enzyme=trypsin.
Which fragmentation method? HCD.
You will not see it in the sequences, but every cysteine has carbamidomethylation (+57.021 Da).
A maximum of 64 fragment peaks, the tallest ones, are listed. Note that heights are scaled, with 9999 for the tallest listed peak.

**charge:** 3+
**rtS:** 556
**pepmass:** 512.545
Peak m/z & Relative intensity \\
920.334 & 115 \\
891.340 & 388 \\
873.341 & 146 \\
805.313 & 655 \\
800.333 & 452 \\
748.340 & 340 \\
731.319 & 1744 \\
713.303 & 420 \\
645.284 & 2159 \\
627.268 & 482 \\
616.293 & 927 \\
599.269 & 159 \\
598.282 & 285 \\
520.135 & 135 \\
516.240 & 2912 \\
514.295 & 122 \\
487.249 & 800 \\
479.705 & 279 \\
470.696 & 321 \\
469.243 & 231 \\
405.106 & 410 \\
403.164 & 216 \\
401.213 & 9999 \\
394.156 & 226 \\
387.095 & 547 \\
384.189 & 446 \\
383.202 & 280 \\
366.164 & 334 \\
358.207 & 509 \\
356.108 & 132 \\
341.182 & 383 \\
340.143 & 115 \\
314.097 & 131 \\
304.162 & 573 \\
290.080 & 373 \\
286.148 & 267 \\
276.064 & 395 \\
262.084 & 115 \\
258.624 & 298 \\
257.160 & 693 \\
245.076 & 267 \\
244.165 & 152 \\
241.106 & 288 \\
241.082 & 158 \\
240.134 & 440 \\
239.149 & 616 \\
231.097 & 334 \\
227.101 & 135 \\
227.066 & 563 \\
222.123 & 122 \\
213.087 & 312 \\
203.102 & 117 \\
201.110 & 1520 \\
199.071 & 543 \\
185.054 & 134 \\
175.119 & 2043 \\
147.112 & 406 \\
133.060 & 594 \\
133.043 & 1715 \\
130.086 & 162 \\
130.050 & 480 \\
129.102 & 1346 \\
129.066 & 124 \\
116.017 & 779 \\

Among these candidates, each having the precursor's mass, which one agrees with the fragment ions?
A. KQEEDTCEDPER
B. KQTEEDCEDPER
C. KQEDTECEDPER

KQTEEDCEDPER (B).

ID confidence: probable, 90%
Matched peaks: 133.043: C(cam) immonium; 175.119: y1; 201.110: y3(2+); 203.102: int(TE-28); 213.087: int(DP); 227.066: int(ED-18); 227.101: int(PE); 231.097: int(TE); 239.149: b2-18; 240.134: b2-17; 245.076: int(ED); 257.160: b2; 258.624: y4(2+); 262.084: int(CE-28); 276.064: int(DC); 286.148: y2-18; 290.080: int(CE); 304.162: y2; 341.182: b3-17; 358.207: b3; 366.164: b6(2+); 383.202: y3-18; 384.189: y3-17; 387.095: int(EDC-18); 394.156: y6-18(2+); 401.213: y3; 403.164: y6(2+); 405.106: int(EDC); 469.243: b4-18; 487.249: b4; 516.240: y4; 520.135: int(DCED); 598.282: b5-18; 599.269: b5-17; 616.293: b5; 627.268: y5-18; 645.284: y5; 713.303: b6-18; 731.319: b6; 805.313: y6; 873.341: b7-18; 891.340: b7; 920.334: y7